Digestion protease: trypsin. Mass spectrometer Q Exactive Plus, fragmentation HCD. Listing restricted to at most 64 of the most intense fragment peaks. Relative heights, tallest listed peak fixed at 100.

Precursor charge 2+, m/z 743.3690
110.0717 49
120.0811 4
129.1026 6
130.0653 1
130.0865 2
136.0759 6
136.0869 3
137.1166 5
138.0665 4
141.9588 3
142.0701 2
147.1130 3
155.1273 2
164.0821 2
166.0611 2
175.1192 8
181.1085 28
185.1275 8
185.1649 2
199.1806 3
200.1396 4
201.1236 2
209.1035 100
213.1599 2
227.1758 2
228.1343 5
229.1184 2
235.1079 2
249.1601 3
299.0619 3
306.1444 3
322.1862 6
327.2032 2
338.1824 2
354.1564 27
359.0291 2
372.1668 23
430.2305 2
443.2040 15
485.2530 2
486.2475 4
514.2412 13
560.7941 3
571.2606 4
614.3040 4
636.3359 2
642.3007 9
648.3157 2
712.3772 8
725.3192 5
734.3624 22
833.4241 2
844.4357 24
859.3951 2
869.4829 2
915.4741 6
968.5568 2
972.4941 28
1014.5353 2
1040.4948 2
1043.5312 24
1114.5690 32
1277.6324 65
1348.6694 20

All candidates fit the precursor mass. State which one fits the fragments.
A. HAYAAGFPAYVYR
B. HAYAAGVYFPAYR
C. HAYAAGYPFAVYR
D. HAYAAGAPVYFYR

The answer is D.

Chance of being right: 0.99
Peak labels:
- y1, 175.1192
- y2, 338.1824
- y3, 485.2530
- y4, 648.3157
- y6, 844.4357
- y7, 915.4741
- y8, 972.4941
- y9, 1043.5312
- y10, 1114.5690
- y11, 1277.6324
- y12, 1348.6694
- b2, 209.1035
- b3, 372.1668
- b4, 443.2040
- b5, 514.2412
- b6, 571.2606
- b7, 642.3007
- b3-H2O, 354.1564
- a2, 181.1085
- a5, 486.2475
- a7, 614.3040
- precursor-H2O(2+), 734.3624
- int AY, 235.1079
- int AYA, 306.1444
- immonium H, 110.0717
- immonium F, 120.0811
- immonium Y, 136.0759